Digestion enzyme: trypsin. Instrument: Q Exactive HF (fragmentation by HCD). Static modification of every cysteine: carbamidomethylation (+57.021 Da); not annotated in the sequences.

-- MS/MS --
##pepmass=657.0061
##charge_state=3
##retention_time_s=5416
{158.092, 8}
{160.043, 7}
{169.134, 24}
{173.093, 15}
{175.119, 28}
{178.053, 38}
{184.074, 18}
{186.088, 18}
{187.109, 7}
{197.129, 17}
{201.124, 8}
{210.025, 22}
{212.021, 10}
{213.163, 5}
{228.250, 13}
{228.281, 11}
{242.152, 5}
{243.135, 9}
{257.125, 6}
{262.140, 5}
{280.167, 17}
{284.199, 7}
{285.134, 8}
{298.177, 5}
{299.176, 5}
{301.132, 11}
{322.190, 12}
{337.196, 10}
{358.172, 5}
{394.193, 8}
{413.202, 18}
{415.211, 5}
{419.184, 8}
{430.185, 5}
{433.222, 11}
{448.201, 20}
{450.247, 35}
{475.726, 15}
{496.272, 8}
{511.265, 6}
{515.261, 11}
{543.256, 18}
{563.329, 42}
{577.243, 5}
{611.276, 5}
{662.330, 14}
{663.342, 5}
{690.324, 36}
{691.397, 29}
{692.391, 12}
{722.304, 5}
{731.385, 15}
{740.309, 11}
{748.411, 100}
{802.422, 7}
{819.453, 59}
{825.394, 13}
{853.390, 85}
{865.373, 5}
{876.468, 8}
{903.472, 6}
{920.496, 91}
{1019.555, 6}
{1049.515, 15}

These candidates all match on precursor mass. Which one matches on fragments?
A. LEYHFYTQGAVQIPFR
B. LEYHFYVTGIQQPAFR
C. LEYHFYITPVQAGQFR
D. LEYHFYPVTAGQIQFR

D, i.e. LEYHFYPVTAGQIQFR.

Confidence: near certain
Interpreted peaks: y(1) (175.12) | y(2) (322.19) | y(3) (450.25) | y(4) (563.33) | y(5) (691.40) | y(6) (748.41) | y(7) (819.45) | y(8) (920.50) | y(9) (1019.56) | b(2) (243.14) | b(4) (543.26) | b(5) (690.32) | b(6) (853.39) | b(7) 2+ (475.73) | b(8) (1049.52) | y(1)-NH3 (158.09) | y(3)-NH3 (433.22) | y(6)-NH3 (731.39) | y(7)-NH3 (802.42) | y(8)-NH3 (903.47) | a(4) (515.26) | a(5) (662.33) | a(6) (825.39) | int(PV-CO) (169.13) | int(TA) (173.09) | int(GQ) (186.09) | int(PV) (197.13) | int(VT) (201.12) | int(QI) (242.15) | int(AGQ) (257.13) | int(PVT-H2O) (280.17) | int(HF) (285.13) | int(PVT) (298.18) | int(YH) (301.13) | int(TAGQ) (358.17) | int(YHF) (448.20) | int(EYHF) (577.24)